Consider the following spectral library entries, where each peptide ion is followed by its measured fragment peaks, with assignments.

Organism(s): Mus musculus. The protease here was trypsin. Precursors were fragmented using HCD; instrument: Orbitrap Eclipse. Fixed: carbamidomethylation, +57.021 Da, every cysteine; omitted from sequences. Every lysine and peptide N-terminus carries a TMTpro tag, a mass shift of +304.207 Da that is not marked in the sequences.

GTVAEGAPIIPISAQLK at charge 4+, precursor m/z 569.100
mz:120.081 ab:50
mz:159.077 ab:48 = int(SA)
mz:181.604 ab:109
mz:183.149 ab:413 = int(PI-CO)
mz:187.071 ab:36 = int(EG)
mz:197.128 ab:42
mz:201.087 ab:126 = int(AE)
mz:211.144 ab:385 = int(PI)
mz:226.119 ab:49 = int(GAP)
mz:233.180 ab:52
mz:258.109 ab:80 = int(AEG)
mz:280.166 ab:78 = int(PIS-H2O)
mz:298.176 ab:81 = int(PIS)
mz:305.215 ab:71 = whole tag
mz:317.198 ab:139
mz:324.228 ab:159 = int(PII)
mz:337.730 ab:77
mz:351.203 ab:54
mz:362.236 ab:53 = b1
mz:369.213 ab:54 = int(PISA)
mz:381.720 ab:117
mz:388.288 ab:44
mz:410.230 ab:213
mz:418.299 ab:125
mz:421.282 ab:56 = int(PIIP)
mz:445.273 ab:65 = b2-H2O
mz:445.749 ab:81
mz:450.318 ab:55
mz:451.320 ab:1000 = y1
mz:463.284 ab:280 = b2
mz:494.275 ab:37
mz:497.272 ab:122 = int(PISAQ)
mz:530.838 ab:153 = y7++
mz:534.359 ab:85 = a3
mz:544.341 ab:64 = b3-H2O
mz:558.996 ab:46
mz:559.330 ab:194
mz:561.349 ab:37
mz:562.352 ab:748 = b3
mz:563.400 ab:38
mz:564.404 ab:523 = y2
mz:587.381 ab:51 = y8++
mz:603.386 ab:79
mz:610.356 ab:41 = int(PISAQL)
mz:621.397 ab:47 = int(PIIPIS)
mz:632.386 ab:41
mz:633.389 ab:606 = b4
mz:644.394 ab:77
mz:675.436 ab:131 = y3-NH3
mz:692.462 ab:142 = y3
mz:693.337 ab:51
mz:718.405 ab:37
mz:762.432 ab:121 = b5
mz:763.500 ab:92 = y4
mz:819.453 ab:377 = b6
mz:820.493 ab:37
mz:850.532 ab:192 = y5
mz:862.495 ab:93 = a7
mz:872.480 ab:58 = b7-H2O
mz:890.490 ab:521 = b7
mz:963.615 ab:44 = y6
mz:1060.668 ab:363 = y7
mz:1100.626 ab:79 = b9
mz:1213.709 ab:76 = b10
How sure: firm, 99%

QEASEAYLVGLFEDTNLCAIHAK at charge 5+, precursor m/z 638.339
mz:110.072 ab:111 = immonium H
mz:120.081 ab:801 = immonium F
mz:136.076 ab:815 = immonium Y
mz:143.118 ab:90
mz:181.597 ab:84
mz:181.603 ab:334
mz:185.165 ab:129 = int(LV-CO)
mz:199.071 ab:174 = int(SE-H2O)
mz:207.113 ab:124 = int(AY-CO)
mz:213.160 ab:73 = int(LV)
mz:217.082 ab:204 = int(SE)
mz:230.171 ab:88
mz:235.108 ab:148 = int(AY)
mz:249.124 ab:106 = int(FE-CO)
mz:249.160 ab:254 = int(YL-CO)
mz:270.181 ab:124 = int(LVG)
mz:277.119 ab:147 = int(FE)
mz:277.155 ab:92 = int(YL)
mz:288.119 ab:129 = int(EAS)
mz:305.215 ab:160 = whole tag
mz:313.115 ab:70
mz:317.180 ab:83
mz:330.212 ab:336 = y3++
mz:345.160 ab:77 = int(LCA)
mz:351.691 ab:166
mz:360.696 ab:122
mz:392.146 ab:87 = int(FED)
mz:416.213 ab:313
mz:425.218 ab:122
mz:433.274 ab:665 = b1
mz:451.320 ab:554 = y1
mz:451.731 ab:94
mz:460.737 ab:230
mz:502.289 ab:257 = y6++
mz:522.358 ab:886 = y2
mz:534.321 ab:111 = a2
mz:558.830 ab:135 = y7++
mz:562.316 ab:1000 = b2
mz:564.315 ab:120
mz:566.348 ab:132
mz:605.359 ab:69 = a3
mz:615.851 ab:77 = y8++
mz:633.353 ab:650 = b3
mz:659.417 ab:874 = y3
mz:666.376 ab:123 = y9++
mz:667.394 ab:83
mz:677.398 ab:187
mz:702.375 ab:418
mz:720.386 ab:288 = b4
mz:723.890 ab:197 = y10++
mz:768.442 ab:107
mz:772.501 ab:222 = y4
mz:788.411 ab:177 = y11++
mz:831.419 ab:82 = b5-H2O
mz:843.538 ab:166 = y5
mz:849.429 ab:480 = b5
mz:861.945 ab:89 = y12++
mz:902.456 ab:105 = b6-H2O
mz:919.525 ab:260
mz:920.465 ab:904 = b6
mz:1003.568 ab:151 = y6
mz:1032.611 ab:84
mz:1065.517 ab:71 = b7-H2O
mz:1083.529 ab:409 = b7
How sure: firm, 99%